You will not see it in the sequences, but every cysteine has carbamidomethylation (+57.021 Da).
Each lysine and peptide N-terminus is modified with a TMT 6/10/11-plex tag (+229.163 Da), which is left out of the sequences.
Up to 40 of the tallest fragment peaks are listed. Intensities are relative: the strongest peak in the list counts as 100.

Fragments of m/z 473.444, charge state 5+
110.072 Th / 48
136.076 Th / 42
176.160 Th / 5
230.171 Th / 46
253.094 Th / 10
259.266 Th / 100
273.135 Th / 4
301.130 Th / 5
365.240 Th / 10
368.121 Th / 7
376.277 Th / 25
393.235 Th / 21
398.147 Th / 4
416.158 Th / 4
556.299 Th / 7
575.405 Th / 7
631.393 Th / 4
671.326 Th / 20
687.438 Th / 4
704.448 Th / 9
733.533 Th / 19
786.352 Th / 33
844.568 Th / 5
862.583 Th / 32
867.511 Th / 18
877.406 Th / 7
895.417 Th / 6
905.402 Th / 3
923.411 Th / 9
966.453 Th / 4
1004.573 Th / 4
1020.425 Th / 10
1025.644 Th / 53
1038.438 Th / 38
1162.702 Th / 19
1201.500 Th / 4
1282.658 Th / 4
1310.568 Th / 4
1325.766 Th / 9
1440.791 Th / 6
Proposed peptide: YYDDHDYHYEKK - near certain, 99%
PTMs: only the fixed ones
Matched intensity: 74%
Backbone bonds with an ion: 11 of 11
Protein match: Uncharacterized protein YnzH (ynzH, O31802)
Observed mass: 2362.184 Da
Residues the ladder does not order: none
Fragment annotation:
110.072: imm(H)
136.076: imm(Y)
230.171: whole tag
253.094: DH internal
273.135: YH-CO internal
301.130: YH internal
365.240: a1
368.121: DDH internal
376.277: y1
393.235: b1
416.158: HDY internal
556.299: b2
671.326: b3
733.533: y2
786.352: b4
844.568: y3-H2O
862.583: y3
895.417: a5
905.402: b5-H2O
923.411: b5
1020.425: b6-H2O
1025.644: y4
1038.438: b6
1162.702: y5
1201.500: b7
1325.766: y6
1440.791: y7

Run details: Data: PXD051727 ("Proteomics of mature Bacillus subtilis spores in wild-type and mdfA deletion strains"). Taxonomy: Bacillus subtilis PY79. Protein digestion was performed with trypsin. Acquired on Orbitrap Fusion.